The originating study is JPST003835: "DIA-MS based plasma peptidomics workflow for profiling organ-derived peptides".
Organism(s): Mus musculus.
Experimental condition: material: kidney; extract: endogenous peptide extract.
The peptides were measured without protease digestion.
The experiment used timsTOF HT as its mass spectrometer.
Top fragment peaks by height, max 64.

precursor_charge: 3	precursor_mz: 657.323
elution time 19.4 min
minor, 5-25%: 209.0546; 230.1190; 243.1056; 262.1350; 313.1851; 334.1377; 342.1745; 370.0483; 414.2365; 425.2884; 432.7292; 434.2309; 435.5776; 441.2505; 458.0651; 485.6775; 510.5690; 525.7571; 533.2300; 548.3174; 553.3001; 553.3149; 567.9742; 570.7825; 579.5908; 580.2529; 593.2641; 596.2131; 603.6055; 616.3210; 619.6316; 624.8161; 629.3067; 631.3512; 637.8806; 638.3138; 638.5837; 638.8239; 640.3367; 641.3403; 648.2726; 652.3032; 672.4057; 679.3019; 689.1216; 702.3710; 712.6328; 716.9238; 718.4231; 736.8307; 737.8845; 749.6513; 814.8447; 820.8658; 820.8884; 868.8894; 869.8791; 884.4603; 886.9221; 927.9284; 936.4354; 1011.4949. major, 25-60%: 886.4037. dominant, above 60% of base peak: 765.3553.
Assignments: 262.1350 y2, 553.3001 y4, 640.3367 y5, 1011.4949 y8, 570.7825 y9 2+, 652.3032 y10 2+, 765.3553 y12 2+, 886.4037 y14 2+, 313.1851 b3, 441.2505 b4, 432.7292 y7-H2O 2+, 820.8658 y13-NH3 2+, 342.1745 internal VNQ
Ranked matches:
1) VVNQPEYEEEISKYDK: 0.99
Elemental formula: C87H132N20O32 | Calculated mass: 1968.9317 Da | Bond coverage: 9 of 15 | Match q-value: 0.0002 | Protein: 2-oxoglutarate dehydrogenase complex component E1 (Ogdh, Q60597) | Position in protein: 549-564 | Protein's organism: Mus musculus | Order not shown by the fragments: P5-E6, E9-I11, K13-Y14, D15-K16